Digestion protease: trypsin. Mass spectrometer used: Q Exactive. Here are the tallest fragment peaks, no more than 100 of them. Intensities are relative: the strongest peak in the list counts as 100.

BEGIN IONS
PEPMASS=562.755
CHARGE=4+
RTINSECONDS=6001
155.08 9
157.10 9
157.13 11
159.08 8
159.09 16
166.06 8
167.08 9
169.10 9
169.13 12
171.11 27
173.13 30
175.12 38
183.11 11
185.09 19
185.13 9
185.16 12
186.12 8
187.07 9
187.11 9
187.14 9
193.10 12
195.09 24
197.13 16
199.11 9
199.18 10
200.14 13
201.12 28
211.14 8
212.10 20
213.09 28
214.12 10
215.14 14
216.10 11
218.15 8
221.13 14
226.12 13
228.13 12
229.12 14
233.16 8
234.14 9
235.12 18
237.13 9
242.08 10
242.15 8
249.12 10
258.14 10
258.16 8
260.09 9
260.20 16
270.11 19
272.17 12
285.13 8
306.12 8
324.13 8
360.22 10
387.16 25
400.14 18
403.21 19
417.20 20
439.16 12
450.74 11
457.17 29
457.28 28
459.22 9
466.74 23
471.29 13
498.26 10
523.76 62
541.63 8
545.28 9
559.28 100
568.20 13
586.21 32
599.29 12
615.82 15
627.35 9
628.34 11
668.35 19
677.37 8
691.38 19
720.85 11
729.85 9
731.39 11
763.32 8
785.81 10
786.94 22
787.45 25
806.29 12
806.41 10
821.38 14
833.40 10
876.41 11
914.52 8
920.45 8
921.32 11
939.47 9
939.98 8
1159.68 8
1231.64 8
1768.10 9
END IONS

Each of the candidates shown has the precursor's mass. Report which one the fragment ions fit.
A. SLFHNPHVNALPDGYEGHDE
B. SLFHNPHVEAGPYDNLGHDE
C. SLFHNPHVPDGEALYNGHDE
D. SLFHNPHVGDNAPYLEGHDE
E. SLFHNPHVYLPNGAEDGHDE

SLFHNPHVNALPDGYEGHDE, labeled A.

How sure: 0.99
Fragment annotation:
173.13 → a2+
183.11 → b2-H2O+
201.12 → b2+
270.11 → PDG internal
306.12 → EGH-H2O internal
324.13 → EGH internal
400.14 → y3+
417.20 → b7++
439.16 → y4-H2O+
457.17 → y4+
466.74 → b8++
523.76 → b9++
559.28 → b10++
568.20 → y5-H2O+
586.21 → y5+
599.29 → b5+
615.82 → b11++
806.29 → y7+
833.40 → b7+
921.32 → y8+